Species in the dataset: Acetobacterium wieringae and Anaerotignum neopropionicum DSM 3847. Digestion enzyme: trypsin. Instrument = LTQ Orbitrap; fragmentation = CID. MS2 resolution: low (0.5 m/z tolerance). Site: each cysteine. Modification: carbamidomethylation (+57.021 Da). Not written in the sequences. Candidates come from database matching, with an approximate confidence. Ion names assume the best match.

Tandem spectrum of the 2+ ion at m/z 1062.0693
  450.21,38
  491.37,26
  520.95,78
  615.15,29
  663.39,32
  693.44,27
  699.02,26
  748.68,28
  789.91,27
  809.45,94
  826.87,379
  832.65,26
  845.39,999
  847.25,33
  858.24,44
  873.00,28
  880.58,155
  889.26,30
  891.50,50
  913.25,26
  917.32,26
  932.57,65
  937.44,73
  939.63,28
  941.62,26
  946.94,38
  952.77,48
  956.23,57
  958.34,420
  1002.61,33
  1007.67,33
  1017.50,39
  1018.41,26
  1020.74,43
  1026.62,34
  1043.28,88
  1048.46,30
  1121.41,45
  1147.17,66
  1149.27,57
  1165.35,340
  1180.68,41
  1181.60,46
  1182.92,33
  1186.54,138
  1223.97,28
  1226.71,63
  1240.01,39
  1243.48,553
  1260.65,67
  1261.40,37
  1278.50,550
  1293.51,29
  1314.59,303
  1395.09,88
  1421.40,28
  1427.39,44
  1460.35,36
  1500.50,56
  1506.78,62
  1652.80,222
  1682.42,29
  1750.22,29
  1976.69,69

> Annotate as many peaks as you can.
809.45 b7, 826.87 y15^2+, 845.39 y7, 880.58 b8, 891.50 y16^2+, 937.44 b9, 958.34 y8, 1165.35 b11, 1186.54 y10, 1243.48 y11, 1260.65 b12-H2O, 1278.50 b12, 1314.59 y12, 1506.78 b14, 1652.80 y15

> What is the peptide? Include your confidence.
VIEEPQLAGDILPMDELLK
Assignment confidence: near certain, 99%
Runners-up: none

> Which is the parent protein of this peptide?
Uncharacterized protein (LNN31_01495, A0ABY6HHU4, Acetobacterium wieringae), residues 656 to 674 (not unique: other genes encoding it, 1).

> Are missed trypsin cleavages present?
None present.